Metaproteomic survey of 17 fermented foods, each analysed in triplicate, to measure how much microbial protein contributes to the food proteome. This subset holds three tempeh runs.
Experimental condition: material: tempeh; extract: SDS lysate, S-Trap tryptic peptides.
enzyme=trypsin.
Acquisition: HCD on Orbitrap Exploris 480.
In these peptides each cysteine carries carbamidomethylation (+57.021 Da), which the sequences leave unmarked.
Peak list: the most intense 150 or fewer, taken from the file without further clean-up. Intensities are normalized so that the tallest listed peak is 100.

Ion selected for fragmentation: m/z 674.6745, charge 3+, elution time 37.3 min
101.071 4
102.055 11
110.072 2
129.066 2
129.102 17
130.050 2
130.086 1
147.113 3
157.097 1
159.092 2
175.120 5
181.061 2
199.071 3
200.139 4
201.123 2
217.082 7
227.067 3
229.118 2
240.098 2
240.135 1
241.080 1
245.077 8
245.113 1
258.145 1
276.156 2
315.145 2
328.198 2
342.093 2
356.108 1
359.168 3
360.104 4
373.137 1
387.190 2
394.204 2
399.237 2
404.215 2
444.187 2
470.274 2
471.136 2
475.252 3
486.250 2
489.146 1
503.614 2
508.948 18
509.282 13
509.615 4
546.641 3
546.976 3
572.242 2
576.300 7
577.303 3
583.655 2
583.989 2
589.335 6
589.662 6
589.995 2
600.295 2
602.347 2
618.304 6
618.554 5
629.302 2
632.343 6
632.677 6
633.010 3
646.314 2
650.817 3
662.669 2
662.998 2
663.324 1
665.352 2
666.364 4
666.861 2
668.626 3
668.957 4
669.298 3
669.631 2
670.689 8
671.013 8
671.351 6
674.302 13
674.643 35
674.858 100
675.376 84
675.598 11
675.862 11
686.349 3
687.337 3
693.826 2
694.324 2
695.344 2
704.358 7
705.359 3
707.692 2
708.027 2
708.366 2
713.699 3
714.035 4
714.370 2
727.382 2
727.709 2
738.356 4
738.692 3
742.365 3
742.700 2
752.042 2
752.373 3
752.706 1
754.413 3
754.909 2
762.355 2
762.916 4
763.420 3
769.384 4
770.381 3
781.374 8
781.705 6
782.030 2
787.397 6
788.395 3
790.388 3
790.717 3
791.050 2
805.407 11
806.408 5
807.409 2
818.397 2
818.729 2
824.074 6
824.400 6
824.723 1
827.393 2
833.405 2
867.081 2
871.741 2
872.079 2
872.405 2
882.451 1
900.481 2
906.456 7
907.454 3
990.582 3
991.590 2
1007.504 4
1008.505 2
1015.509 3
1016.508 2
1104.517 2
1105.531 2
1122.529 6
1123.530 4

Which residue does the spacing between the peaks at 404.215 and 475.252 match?
Observed difference: 71.037. Matching residue: alanine (A). Residue mass: 71.037.

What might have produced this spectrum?
  AKQAASETLN[Deamidated]TTTQTAQEK 99%

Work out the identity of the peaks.
101.071: immonium Q | 102.055: immonium E | 129.102: y(1)-H2O | 130.086: y(1)-NH3 | 147.113: y(1) | 200.139: b(2) | 258.145: y(2)-H2O | 276.156: y(2) | 328.198: b(3) | 387.190: y(3)-NH3 | 394.204: b(8)(2+) | 399.237: b(4) | 404.215: y(3) | 470.274: b(5) | 475.252: y(4) | 576.300: y(5) | 577.303: y(5) M+1 | 600.295: b(12)-H2O(2+) | 686.349: b(7) | 687.337: y(6)-NH3 | 704.358: y(6) | 705.359: y(6) M+1 | 769.384: b(8)-H2O | 770.381: b(8)-H2O M+1 | 787.397: b(8) | 788.395: b(8) M+1 | 805.407: y(7) | 806.408: y(7) M+1 | 807.409: y(7) M+2 | 900.481: b(9) | 906.456: y(8) | 907.454: y(8) M+1 | 1007.504: y(9) | 1008.505: y(9) M+1 | 1015.509: b(10) | 1016.508: b(10) M+1 | 1104.517: y(10)-H2O | 1122.529: y(10) | 1123.530: y(10) M+1

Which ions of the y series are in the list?
y1, y2, y3, y4, y5, y6, y7, y8, y9 and y10.